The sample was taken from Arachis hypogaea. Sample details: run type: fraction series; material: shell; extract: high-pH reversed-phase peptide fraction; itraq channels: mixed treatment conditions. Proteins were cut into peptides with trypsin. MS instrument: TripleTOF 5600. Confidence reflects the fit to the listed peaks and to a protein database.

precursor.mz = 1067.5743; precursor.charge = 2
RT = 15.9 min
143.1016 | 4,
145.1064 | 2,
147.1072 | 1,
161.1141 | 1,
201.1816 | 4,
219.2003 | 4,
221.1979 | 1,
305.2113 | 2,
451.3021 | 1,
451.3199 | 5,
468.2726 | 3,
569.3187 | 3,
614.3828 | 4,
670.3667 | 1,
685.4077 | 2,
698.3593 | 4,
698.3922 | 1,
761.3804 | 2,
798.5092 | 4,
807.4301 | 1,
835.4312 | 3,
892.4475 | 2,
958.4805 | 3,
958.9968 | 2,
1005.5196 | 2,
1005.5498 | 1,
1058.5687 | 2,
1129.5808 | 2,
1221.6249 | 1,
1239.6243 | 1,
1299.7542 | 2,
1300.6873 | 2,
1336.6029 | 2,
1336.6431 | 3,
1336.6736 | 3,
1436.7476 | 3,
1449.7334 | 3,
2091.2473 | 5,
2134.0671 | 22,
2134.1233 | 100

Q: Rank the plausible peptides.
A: [iTRAQ8plex]-YTEHGISEDLAYK[iTRAQ8plex]
How sure: secure

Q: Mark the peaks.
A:
ion	m/z
cleaved tag	305.2113
y(1)	451.3199
b(1)	468.2726
b(2)	569.3187
y(2)	614.3828
a(3)	670.3667
y(3)	685.4077
b(3)	698.3593
y(4)	798.5092
a(4)	807.4301
b(4)	835.4312
b(5)	892.4475
b(6)	1005.5196
parent-H2O 2+	1058.5687
b(8)	1221.6249
b(9)	1336.6431
y(10)	1436.7476
b(10)	1449.7334
parent	2134.1233

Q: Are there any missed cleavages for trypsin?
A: Missed cleavages: none.

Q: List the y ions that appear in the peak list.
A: y1, y2, y3, y4 and y10.

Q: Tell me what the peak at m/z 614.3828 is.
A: The signal at m/z 614.3828 corresponds to y(2), namely the last 2 residues (YK), charge 1+.

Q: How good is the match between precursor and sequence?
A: Error in ppm: +6.4 (calculated m/z 1067.5675).